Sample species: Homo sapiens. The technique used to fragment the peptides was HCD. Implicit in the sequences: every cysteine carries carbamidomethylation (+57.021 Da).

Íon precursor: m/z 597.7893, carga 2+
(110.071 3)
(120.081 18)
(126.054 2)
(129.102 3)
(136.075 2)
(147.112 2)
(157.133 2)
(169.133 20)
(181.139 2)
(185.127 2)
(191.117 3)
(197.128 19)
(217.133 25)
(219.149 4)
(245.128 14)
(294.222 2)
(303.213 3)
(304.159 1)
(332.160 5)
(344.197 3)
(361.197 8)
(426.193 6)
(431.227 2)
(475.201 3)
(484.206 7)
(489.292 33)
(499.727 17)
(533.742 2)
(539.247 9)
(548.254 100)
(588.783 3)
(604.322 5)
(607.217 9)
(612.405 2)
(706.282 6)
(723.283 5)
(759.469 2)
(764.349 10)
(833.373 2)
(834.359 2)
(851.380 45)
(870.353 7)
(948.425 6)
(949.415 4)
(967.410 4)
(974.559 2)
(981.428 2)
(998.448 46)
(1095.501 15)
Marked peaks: y8^2+ (548.254) | y7 (998.448) | y6 (851.380) | y3 (489.292) | int. PF-28 (217.133) | a2 (169.133) | b2 (197.128) | immonium F (120.081) | y7^2+ (499.727) | y8 (1095.501) | int. PF (245.128) | y5 (764.349) | int. PFSCD (607.217) | y8-18^2+ (539.247) | y6^2+ (426.193) | b6 (706.282) | y4 (604.322) | int. PFS (332.160) | y1-18 (129.102) | b3 (344.197) | y2 (303.213) | precursor-18^2+ (588.783) | y6-17 (834.359) | y7-17 (981.428) | y1 (147.112) | b4 (431.227) | y6-18 (833.373)
Assignment: VPFSCDWRK (prob. 99%)
Molecular formula: C54H79N15O14S
Calculated mass: 1193.5652 Da
Precursor error: -0.9 ppm
Source protein: Cathepsin W (CTSW, P56202)
Residues: 128-136
Species: Homo sapiens
Measured neutral mass: 1193.564 Da